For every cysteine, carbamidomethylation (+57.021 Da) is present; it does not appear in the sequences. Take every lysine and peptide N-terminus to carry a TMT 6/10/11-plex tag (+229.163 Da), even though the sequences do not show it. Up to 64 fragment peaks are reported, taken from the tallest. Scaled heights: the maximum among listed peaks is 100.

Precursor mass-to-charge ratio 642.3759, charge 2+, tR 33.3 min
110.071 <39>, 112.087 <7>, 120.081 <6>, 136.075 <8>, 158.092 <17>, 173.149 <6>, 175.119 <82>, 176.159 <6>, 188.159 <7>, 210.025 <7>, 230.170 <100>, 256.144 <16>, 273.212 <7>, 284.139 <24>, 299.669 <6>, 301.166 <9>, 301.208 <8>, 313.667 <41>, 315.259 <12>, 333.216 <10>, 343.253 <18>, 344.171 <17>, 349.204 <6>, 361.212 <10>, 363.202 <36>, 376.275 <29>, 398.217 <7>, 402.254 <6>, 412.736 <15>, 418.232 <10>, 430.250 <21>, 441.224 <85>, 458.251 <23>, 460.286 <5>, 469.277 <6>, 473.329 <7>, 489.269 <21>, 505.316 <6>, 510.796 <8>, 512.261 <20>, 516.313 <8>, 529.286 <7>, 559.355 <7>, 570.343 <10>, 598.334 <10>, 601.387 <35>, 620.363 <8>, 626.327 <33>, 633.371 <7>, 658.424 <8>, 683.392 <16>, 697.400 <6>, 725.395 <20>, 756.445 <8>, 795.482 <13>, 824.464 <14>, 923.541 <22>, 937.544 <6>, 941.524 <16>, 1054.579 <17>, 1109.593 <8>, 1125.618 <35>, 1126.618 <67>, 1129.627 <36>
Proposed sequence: MGAHVVLTAR, firm
Theoretical neutral mass: 1282.7383 Da
Precursor mass error: -0.8 ppm
Share of listed intensity explained: 43%
Bond coverage: 8 of 9
Observed mass: 1282.737 Da
Residues the ladder does not order: T8-A9
Assignments:
110.071: H immonium
112.087: R-17 immonium
158.092: y1-17
175.119: y1
230.170: cleaved tag
333.216: a1
361.212: b1
363.202: b5^2
412.736: b6^2
418.232: b2
460.286: y4
469.277: b7^2
489.269: b3
510.796: b8-18^2
559.355: y5
598.334: a4
626.327: b4
633.371: precursor-18^2
658.424: y6
697.400: a5
725.395: b5
795.482: y7
824.464: b6
923.541: y9
937.544: b7

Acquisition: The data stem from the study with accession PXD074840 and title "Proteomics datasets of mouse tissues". Organism of origin: Mus musculus. Sample details: strain: C57BL/6N; sex: male and female mixed in TMT set. Protein cleavage by trypsin. Fragmentation by HCD; spectra measured on Orbitrap Exploris 240.